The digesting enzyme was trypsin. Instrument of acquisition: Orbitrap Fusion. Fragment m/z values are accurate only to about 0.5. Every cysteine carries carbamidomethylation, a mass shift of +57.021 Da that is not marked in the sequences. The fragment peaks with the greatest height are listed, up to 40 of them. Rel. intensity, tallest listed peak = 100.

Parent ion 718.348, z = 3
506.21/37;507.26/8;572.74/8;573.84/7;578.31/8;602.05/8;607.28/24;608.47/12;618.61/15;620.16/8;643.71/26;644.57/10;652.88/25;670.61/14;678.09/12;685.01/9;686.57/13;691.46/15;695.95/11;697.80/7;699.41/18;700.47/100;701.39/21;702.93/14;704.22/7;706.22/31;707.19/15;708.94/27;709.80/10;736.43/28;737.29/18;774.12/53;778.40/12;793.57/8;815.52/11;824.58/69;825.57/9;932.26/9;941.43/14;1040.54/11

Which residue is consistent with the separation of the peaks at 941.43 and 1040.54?
The step is 99.11; valine (V) has residue mass 99.07 and matches it.

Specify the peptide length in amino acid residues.
Length: 17 residues.

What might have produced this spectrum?
RNDQTYYVYTLETPYAR
Est. probability: 99%

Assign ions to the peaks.
b11-18^2 at 700.47; b13^2 at 824.58; b12^2 at 774.12; y4 at 506.21; y6 at 736.43; b10^2 at 652.88; y5 at 607.28; b7 at 941.43; b6 at 778.40; y5 13C at 608.47; b8 at 1040.54; b13-18^2 at 815.52; y4 13C at 507.26

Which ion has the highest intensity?
Ion b11-18^2 is the peak at m/z 700.47: the first 11 residues (RNDQTYYVYTL), charge 2+ after loss of water.

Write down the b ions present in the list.
b6, b7, b8, b10, b12 and b13.